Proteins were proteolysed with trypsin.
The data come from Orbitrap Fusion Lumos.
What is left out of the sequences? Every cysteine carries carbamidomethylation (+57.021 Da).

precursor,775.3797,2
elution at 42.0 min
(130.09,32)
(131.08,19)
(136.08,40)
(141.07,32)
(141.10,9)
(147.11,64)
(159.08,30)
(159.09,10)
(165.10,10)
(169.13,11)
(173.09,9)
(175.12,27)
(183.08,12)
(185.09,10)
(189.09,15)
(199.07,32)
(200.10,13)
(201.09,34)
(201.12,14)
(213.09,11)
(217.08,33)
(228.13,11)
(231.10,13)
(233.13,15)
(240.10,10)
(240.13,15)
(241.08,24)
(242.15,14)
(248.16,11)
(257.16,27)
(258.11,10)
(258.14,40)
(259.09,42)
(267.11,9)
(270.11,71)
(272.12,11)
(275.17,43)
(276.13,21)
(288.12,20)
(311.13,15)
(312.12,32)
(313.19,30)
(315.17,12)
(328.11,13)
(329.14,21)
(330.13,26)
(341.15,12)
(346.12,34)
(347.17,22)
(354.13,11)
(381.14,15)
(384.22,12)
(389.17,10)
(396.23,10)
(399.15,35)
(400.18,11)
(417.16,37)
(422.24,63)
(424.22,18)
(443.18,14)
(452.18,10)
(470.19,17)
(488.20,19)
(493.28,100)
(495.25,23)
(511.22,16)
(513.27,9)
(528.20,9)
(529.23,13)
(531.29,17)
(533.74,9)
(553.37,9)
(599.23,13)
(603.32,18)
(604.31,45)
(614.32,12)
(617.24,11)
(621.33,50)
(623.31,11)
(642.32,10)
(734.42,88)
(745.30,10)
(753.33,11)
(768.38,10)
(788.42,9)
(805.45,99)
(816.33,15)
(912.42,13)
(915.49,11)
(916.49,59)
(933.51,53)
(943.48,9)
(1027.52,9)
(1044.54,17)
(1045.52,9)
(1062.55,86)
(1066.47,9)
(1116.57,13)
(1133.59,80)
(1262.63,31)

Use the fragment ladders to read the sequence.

With a charge of 2+, the precursor at m/z 775.3797 amounts to 1548.745 Da as a neutral molecule.

y series, C-terminal residue first, counted from water plus a proton (19.018):
y1 147.11: +128.09 = K
y2 275.17: +128.06 = Q
y3 422.24: +147.07 = F
y4 493.28: +71.04 = A
y5 621.33: +128.05 = Q
y6 734.42: +113.09 = L/I
y7 805.45: +71.03 = A
y8 933.51: +128.06 = Q
y9 1062.55: +129.04 = E
y10 1133.59: +71.04 = A
y11 1262.63: +129.04 = E
Final y -> MH+: 287.12 = tentatively M + R, or T + W, order unknown

b series, reading in from the N-terminus, initial value a proton (1.007):
b2 159.08: +158.07 = tentatively A + S, or G + T, order unknown
b3 288.12: +129.04 = E
b4 417.16: +129.04 = E
b5 488.20: +71.04 = A
b6 617.24: +129.04 = E
b7 745.30: +128.06 = Q
b8 816.33: +71.03 = A

The steps fix <158.07>EEAEQALQAFQK, where a mass stands for residues that they leave open. L is written for L/I.

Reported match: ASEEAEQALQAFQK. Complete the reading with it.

Gap 158.07 -> AS (158.069)
Whole peptide: calculated 1548.742 Da, measured 1548.745.

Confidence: confident, 99%
Marked peaks: y1 = 147.11 | y2 = 275.17 | y3 = 422.24 | y4 = 493.28 | y5 = 621.33 | y6 = 734.42 | y7 = 805.45 | y8 = 933.51 | y9 = 1062.55 | y10 = 1133.59 | y11 = 1262.63 | b2 = 159.08 | b3 = 288.12 | b4 = 417.16 | b5 = 488.20 | b6 = 617.24 | b7 = 745.30 | b8 = 816.33 | y1-17 = 130.09 | y2-18 = 257.16 | y2-17 = 258.14 | y5-17 = 604.31 | y8-17 = 916.49 | y9-18 = 1044.54 | y9-17 = 1045.52 | y10-17 = 1116.57 | y11-17^2+ = 623.31 | b2-18 = 141.07 | b3-18 = 270.11 | b4-18 = 399.15 | b5-18 = 470.19 | b6-18 = 599.23 | a2 = 131.08 | a4 = 389.17 | internal EA-28 = 173.09 | internal EA-18 = 183.08 | internal SE-28 = 189.09 | internal SE-18 = 199.07 | internal QA = 200.10 | internal EA = 201.09 | internal SE = 217.08 | internal EE-28 = 231.10 | internal EE-18 = 241.08 | internal LQ = 242.15 | internal EE = 259.09 | internal FQ = 276.13 | internal AEQ-18 = 311.13 | internal EEA-18 = 312.12 | internal QAL = 313.19 | internal SEE-18 = 328.11 | internal AEQ = 329.14 | internal EEA = 330.13 | internal SEE = 346.12 | internal QAF = 347.17 | internal ALQA = 384.22 | internal AEQA = 400.18